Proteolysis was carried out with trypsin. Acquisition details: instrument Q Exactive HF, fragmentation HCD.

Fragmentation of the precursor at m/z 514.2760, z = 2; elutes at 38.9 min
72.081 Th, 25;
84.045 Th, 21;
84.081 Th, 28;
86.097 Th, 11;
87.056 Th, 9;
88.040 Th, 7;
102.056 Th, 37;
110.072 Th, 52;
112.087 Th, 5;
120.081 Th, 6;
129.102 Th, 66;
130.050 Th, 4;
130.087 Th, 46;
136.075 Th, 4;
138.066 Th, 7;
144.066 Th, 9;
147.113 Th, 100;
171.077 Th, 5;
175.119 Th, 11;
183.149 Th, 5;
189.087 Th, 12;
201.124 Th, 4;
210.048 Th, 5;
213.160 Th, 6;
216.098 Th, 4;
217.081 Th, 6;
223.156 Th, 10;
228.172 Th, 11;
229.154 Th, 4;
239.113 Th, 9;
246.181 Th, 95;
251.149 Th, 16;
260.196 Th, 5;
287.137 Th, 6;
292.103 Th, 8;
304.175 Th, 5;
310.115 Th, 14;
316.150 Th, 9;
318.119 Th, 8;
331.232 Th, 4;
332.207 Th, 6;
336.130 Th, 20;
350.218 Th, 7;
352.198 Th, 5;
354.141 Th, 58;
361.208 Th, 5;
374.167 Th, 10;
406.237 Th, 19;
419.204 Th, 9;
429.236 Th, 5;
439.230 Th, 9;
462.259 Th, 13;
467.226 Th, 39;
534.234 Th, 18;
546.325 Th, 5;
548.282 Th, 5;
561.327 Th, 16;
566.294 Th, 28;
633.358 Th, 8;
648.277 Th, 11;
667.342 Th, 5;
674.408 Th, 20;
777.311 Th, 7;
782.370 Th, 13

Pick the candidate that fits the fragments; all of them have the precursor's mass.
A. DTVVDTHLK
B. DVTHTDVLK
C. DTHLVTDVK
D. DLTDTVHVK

C - DTHLVTDVK.

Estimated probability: 99%
What each peak is:
y1: 147.11
y2: 246.18
y1-18: 129.10
b3: 354.14
immonium H: 110.07
y1-17: 130.09
b4: 467.23
b5: 566.29
immonium K-17: 84.08
immonium V: 72.08
b3-18: 336.13
y6: 674.41
y7^2+: 406.24
y5: 561.33
internal HL: 251.15
b7: 782.37
y4: 462.26
a2: 189.09
y2-18: 228.17
immonium L/I: 86.10
internal HL-28: 223.16
internal TH: 239.11
internal VTD: 316.15
a4: 439.23
a1: 88.04
internal HLV: 350.22
b2: 217.08
internal LV: 213.16
internal LVTD: 429.24
b5-18: 548.28
b6: 667.34
y3: 361.21
internal THL: 352.20
y2-17: 229.15
internal VT: 201.12
Probable second peptide in the scan: RFDDNEESTNAIK (3+, m/z 513.58): y2 260.20, b2 304.18, y3 331.23, b3 419.20, b4 534.23, y5 546.33, y6 633.36, b5 648.28, b6 777.31